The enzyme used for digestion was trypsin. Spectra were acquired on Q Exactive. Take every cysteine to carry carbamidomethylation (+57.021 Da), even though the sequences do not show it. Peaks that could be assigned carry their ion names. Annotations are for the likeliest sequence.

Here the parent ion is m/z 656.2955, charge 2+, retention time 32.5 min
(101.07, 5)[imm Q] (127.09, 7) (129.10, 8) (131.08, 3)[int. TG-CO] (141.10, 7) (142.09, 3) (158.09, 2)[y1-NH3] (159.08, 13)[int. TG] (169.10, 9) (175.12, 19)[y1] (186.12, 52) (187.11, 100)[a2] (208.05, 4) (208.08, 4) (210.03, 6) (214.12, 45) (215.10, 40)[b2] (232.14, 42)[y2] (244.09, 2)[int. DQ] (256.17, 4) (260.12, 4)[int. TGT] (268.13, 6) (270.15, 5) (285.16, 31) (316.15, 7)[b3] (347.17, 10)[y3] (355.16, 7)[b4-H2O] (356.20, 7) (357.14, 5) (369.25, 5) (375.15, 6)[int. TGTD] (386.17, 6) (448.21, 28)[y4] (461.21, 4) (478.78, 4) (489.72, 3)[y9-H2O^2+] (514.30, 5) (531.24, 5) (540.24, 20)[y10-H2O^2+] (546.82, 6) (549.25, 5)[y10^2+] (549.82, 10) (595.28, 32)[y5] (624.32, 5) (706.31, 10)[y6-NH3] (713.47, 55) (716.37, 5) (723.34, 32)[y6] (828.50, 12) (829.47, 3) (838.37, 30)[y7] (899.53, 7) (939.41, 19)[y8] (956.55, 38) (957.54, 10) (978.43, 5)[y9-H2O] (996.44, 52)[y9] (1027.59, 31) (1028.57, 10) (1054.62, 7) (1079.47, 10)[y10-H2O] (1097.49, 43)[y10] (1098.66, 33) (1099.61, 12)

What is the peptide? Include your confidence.
1) DVTGTDQFTDGR (prob. 99%)
Probably mixed in: NVAAGADPISLKR [z=2] - b2 214.12, b3 285.16, b4 356.20, y6 713.47, y7 828.50, y8 899.53, y9 956.55, y10 1027.59